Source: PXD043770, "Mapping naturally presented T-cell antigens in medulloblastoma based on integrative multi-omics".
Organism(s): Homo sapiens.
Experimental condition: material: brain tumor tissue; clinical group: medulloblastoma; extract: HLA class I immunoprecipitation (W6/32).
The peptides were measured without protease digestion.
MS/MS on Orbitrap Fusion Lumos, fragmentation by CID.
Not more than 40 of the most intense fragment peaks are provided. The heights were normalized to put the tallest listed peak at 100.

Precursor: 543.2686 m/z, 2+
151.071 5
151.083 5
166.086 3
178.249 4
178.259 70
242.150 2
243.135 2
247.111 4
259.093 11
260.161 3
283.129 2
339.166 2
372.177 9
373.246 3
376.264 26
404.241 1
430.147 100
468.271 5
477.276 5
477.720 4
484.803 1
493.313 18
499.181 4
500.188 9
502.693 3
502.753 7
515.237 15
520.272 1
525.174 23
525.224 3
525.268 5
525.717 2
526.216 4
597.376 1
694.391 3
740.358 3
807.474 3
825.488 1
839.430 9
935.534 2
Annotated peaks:
y2 +QL	260.16
y6	740.36
y7 +V	839.43
b2 +VM[Oxidation]	247.11
b8++	477.72
y2-H2O	242.15
y2-NH3	243.14
Peptide call: VM[Oxidation]VDIHDQL
Estimated confidence: 90%
Modified residues: oxidation on M2
Precursor error: +0.3 ppm
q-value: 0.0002